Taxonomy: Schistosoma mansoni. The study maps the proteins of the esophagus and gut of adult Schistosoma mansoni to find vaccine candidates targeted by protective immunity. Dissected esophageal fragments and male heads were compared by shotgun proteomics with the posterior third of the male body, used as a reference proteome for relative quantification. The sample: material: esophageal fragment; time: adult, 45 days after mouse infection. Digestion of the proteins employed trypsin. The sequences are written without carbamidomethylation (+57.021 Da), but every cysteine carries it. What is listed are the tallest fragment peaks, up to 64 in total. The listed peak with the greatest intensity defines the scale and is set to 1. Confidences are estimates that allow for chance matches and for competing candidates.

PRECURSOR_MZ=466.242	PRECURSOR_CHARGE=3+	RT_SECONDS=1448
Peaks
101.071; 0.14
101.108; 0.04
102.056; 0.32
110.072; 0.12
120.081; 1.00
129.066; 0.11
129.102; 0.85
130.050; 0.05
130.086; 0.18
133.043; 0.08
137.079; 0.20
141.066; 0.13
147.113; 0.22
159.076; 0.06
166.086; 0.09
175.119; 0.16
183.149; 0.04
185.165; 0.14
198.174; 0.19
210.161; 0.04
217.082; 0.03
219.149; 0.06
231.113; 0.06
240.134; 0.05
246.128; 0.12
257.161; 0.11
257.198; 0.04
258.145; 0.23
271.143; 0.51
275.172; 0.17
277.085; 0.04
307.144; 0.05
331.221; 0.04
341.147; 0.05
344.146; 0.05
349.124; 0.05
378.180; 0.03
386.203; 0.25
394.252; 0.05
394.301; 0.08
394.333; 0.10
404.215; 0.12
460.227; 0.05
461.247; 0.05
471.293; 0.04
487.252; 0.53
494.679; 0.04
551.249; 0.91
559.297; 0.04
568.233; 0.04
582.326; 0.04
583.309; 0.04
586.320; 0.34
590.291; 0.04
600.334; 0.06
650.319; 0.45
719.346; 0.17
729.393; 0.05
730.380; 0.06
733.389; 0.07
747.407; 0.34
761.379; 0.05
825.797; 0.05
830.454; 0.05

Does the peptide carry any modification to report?
Yes, record oxidation on M8.

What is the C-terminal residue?
Lysine (K).

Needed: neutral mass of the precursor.
1395.704 Da. Working: subtract the proton mass 1.00728 from the m/z, then multiply by 3.

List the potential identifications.
KKVDEFVM(ox)EQK 99%

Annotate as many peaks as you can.
imm. F 120.081
y4 551.249
b2^2 129.102
y4-64 487.252
y5 650.319
y5-64 586.320
b6 747.407
imm. E 102.056
y3-18 386.203
y2-17 258.145
y1 147.113
y1-17 130.086
y2 275.172
imm. Q 101.071
y3 404.215
y2-18 257.161
y6-64 733.389
b5 600.334
b6-17 730.380
int. VDE 344.146
b6-18 729.393
int. M(ox)E 277.085
b4 471.293
b5-17 583.309
b5-18 582.326
a1 101.108
b2 257.198

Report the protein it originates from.
Spectrin alpha chain (A0A5K4F8H0), residues 1113 to 1123.

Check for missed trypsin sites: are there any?
Missed sites: 2, after K1 and K2.

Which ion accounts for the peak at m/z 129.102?
The ion at m/z 129.102 is b2^2, corresponding to the first 2 residues (KK), charge 2+.